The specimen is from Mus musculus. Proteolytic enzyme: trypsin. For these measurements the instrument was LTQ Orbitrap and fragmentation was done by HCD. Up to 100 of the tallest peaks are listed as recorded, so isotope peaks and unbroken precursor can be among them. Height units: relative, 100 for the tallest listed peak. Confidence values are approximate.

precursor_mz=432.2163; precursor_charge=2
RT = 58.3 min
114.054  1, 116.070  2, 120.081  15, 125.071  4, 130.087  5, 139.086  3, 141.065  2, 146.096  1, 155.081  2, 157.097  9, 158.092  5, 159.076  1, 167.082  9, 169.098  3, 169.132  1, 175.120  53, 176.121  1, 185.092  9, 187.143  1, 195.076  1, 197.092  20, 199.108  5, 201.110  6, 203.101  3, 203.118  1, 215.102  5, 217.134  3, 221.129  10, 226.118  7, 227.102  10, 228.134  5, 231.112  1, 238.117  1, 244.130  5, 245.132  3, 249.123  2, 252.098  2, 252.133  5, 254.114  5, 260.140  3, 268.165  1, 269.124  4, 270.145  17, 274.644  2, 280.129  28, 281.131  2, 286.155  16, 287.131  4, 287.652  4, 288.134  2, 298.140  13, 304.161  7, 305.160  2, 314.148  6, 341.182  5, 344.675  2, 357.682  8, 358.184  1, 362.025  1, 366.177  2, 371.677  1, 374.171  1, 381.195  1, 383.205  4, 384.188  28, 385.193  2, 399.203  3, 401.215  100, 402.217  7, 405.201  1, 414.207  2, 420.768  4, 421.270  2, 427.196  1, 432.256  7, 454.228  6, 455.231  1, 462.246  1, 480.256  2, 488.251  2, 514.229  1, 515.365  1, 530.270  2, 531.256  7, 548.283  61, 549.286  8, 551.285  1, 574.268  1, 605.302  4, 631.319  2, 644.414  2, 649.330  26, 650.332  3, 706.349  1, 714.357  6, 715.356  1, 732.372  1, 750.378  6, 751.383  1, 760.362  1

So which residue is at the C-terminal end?
R (arginine).

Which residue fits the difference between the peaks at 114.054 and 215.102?
The gap equals 101.048 and corresponds to threonine (T), which has a residue mass of 101.048.

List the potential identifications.
[+42.0106]-ATTFPER [99%]

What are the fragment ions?
y1 +R = 175.120 | y2 +E = 304.161 | y3 +P = 401.215 | y4 +F = 548.283 | y4(2+) = 274.644 | y5 +T = 649.330 | y6 +T = 750.378 | b1 +[+42.0106]-A = 114.054 | b2 +T = 215.102 | y1-NH3 = 158.092 | y2-NH3 = 287.131 | y3-H2O = 383.205 | y3-NH3 = 384.188 | y4-H2O = 530.270 | y4-NH3 = 531.256 | y5-H2O = 631.319 | y6-H2O = 732.372 | b2-H2O = 197.092 | b3-H2O = 298.140 | int TT-H2O = 185.092 | int PE-CO = 199.108 | int TT = 203.101 | int TF-CO = 221.129 | int PE = 227.102 | int TF-H2O = 231.112 | int TF = 249.123 | int FPE = 374.171 | immonium F = 120.081 | y1 13C = 176.121 | y3-NH3 13C = 385.193 | y3 13C = 402.217 | y4 13C = 549.286 | y5 13C = 650.332 | y6 13C = 751.383